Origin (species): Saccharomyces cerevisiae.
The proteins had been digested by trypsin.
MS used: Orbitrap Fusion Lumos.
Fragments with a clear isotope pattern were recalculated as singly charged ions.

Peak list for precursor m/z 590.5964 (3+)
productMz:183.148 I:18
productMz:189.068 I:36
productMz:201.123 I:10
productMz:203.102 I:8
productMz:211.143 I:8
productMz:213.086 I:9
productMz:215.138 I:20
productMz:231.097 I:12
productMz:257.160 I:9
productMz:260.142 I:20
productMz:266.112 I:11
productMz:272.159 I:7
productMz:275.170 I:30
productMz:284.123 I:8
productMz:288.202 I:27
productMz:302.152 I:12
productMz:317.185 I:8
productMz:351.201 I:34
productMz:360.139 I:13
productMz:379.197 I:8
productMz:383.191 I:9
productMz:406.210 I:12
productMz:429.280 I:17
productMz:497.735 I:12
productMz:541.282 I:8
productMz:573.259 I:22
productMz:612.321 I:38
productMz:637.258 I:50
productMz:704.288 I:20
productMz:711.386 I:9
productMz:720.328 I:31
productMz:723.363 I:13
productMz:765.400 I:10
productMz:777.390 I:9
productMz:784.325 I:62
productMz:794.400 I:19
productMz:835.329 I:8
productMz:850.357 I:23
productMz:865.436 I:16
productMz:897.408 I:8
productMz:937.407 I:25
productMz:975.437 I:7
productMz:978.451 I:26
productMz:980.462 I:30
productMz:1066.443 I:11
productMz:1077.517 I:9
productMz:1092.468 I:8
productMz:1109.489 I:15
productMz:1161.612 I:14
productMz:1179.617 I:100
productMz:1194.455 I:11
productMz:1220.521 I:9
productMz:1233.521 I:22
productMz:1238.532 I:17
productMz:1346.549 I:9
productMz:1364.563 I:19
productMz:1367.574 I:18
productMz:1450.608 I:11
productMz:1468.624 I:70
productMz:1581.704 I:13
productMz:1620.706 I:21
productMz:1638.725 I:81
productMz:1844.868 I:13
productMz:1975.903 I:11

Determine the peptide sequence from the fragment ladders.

The precursor, m/z 590.5964 with charge state 3+, has neutral mass 1768.767 Da.

Reading from the C-terminal end, the y series starts at water plus a proton (19.018):
y2 275.170: +256.152 = a gap that may be K + Q (this step gives no order)
y3 406.210: +131.040 = M
y ion 850.357: +444.147 = a gap that this step does not resolve
y ion 978.451: +128.094 = K
y ion 1109.489: +131.038 = M
y ion 1238.532: +129.043 = E
y ion 1367.574: +129.042 = E
y ion 1468.624: +101.050 = T
y ion 1581.704: +113.080 = L/I
y ion 1638.725: +57.021 = G
Mass difference, last y ion to MH+: 131.05 = M

Start at 1.007 (a proton) and follow the b series from the N-terminus:
b2 189.068: +188.061 = a gap that may be G + M, or S + T (this step gives no order)
b3 302.152: +113.084 = L/I
b ion 1364.563: +1062.411 = a gap that this step does not resolve
Last b ion to whole peptide (MH+, less water): 387.20 = a gap that this step does not resolve

Sequence with mass gaps: MGLTEEMK(444.147 Da)M(256.152 Da). Read L as L or I.

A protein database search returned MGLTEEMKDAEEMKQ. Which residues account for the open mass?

DAEE accounts for the 444.147 gap (calc. 444.149).
KQ accounts for the 256.152 gap (calc. 256.154).
Calculated mass 1768.768 Da; observed 1768.767 Da.

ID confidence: 99%
Interpreted peaks: 1638.73 y14, 1468.62 y12, 189.07 b2, 275.17 y2, 978.45 y8, 850.36 y7, 1620.71 y14-H2O, 1364.56 b12, 1367.57 y11, 1238.53 y10, 1109.49 y9, 1581.70 y13, 360.14 int. TEE, 406.21 y3, 302.15 b3, 1450.61 y12-H2O, 1220.52 y10-H2O, 257.16 y2-H2O, 1346.55 b12-H2O, 1092.47 y9-NH3, 272.16 int. GLT